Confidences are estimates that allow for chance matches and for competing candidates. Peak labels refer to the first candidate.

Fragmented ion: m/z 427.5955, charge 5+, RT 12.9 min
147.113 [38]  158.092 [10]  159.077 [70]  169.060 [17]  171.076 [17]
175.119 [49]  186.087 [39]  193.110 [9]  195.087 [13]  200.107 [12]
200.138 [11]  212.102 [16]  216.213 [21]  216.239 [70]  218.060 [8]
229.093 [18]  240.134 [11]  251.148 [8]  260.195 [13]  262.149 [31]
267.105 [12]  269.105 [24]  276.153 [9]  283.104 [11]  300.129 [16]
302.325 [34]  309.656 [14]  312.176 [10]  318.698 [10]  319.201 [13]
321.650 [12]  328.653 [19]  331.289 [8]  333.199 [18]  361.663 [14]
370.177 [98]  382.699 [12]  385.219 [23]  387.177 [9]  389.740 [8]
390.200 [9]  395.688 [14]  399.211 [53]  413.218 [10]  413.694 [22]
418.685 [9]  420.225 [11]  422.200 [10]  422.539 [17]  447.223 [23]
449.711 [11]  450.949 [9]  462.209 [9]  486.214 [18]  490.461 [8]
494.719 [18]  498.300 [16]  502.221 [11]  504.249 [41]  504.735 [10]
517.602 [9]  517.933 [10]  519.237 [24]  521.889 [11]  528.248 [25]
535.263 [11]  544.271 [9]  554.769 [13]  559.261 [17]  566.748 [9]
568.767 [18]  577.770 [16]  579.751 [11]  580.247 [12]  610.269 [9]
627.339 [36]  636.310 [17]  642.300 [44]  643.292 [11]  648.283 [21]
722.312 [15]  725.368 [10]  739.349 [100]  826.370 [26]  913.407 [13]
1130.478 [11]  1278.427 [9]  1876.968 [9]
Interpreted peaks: 175.119 is y1, 262.149 is y2, 399.211 is y3, 200.107 is y3++, 528.248 is y4, 642.300 is y5, 321.650 is y5++, 739.349 is y6, 370.177 is y6++, 826.370 is y7, 413.694 is y7++, 913.407 is y8, 579.751 is y11++, 648.283 is y12++, 521.889 is y14+++, 159.077 is b2, 158.092 is y1-NH3, 722.312 is y6-NH3, 361.663 is y6-NH3++, 212.102 is b3-H2O, 300.129 is ANN internal
Peptide matches: {"SAANNIHMHGSTSSPNEHSR": "firm, 99%"}
Modified residues: none
Molecular formula: C84H132N32O32S
Calculated mass: 2132.9406 Da
Bond coverage: 12 of 19
Neutral mass: 2132.941 Da
Order not shown by the fragments: S1-A2, A3-I6, H7-M8, G10-T12

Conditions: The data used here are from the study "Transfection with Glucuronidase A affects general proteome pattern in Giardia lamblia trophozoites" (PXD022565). Sample: Giardia duodenalis assemblage B. Conditions of this sample: strain: WBC6; material: trophozoites; genotype: wild type (untransfected); medium: modified TYI-S-33. Proteolytic enzyme: trypsin. Note that the data were acquired on Q Exactive HF with HCD fragmentation.